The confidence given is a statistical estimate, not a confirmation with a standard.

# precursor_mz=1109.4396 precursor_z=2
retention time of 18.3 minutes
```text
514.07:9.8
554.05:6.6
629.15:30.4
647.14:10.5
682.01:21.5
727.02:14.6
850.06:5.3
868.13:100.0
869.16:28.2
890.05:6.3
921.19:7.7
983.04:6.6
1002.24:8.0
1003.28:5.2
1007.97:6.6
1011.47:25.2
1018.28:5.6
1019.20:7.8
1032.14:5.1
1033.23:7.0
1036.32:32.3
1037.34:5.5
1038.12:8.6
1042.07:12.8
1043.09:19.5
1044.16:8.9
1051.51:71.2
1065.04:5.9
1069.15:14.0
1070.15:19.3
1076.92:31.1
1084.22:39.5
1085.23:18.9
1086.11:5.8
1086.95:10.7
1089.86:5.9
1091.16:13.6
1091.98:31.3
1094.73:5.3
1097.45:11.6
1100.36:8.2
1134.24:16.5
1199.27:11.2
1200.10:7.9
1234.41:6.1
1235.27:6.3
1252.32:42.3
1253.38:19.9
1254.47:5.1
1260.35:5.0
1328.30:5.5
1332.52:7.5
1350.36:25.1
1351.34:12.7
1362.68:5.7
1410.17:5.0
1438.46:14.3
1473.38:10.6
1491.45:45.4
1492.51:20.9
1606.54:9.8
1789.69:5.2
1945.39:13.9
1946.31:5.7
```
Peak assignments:
b3-H3PO4 514.07
y4 554.05
b4-H3PO4 629.15
y6 682.01
b4 727.02
y8-H2O 850.06
y8 868.13
y8 M+1 869.16
b5 890.05
b6-H3PO4 921.19
y9 983.04
b6-NH3 1002.24
b6-NH3 M+1 1003.28
b6 1019.20
b7-H3PO4 1036.32
b7-H3PO4 M+1 1037.34
y10 1084.22
y10 M+1 1085.23
parent-H2O^2 1100.36
b7 1134.24
y11 1199.27
y11 M+1 1200.10
b8 1235.27
b9-H3PO4 1252.32
b9-H3PO4 M+1 1253.38
y12 1328.30
b9 1350.36
b9 M+1 1351.34
b11-H3PO4 1438.46
y13-H2O 1473.38
y13 1491.45
y13 M+1 1492.51
y14 1606.54
y16-H3PO4 1789.69
b16-H3PO4 1945.39
b16-H3PO4 M+1 1946.31
Hits:
1. (+229.16)-TNS(+79.97)DYEDTDGEGAYTDR | 0.80
2. (+229.16)-T(+79.97)NSDYEDTDGEGAYTDR | 0.20
The site of the modification is ambiguous.
Protein match: Tight junction protein ZO-3 (Tjp3, Q9QXY1)
Position in protein: 795-811
Precursor neutral mass: 2216.865 Da

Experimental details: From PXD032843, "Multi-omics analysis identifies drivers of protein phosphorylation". Biological source: Mus musculus. Cleaved with trypsin. Fragmented using CID. The fragment scans are low resolution (about ±0.5 m/z).